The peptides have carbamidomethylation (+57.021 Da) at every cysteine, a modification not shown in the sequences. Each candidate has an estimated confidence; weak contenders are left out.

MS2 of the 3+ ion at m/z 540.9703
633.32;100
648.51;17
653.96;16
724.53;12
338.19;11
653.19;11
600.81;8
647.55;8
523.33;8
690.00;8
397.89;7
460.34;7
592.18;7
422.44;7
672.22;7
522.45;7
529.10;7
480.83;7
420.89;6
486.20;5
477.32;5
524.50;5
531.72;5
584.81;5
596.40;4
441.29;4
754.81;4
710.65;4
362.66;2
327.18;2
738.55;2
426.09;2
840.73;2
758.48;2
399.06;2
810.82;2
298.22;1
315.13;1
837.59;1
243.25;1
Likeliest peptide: EILPFTAQAFDPK(+8)K(+8)
Est. probability: 0.70
Could also be: other (confidence 0.30)
Measured neutral mass: 1619.889 Da
Assignments: 584.81: y10^2+, 633.32: y11^2+, 690.00: y12^2+, 338.19: b3-H2O

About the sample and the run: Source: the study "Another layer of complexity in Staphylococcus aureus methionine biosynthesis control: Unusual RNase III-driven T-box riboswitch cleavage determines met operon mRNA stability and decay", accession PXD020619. Taxonomy: Staphylococcus aureus subsp. aureus str. Newman. The sample: strain: Newman; material: cells; medium: chemically defined medium without methionine; treatment: methionine addition after methionine deprivation; dose: 10 mM methionine. Protease: trypsin. Fragment m/z values are accurate only to about 0.5.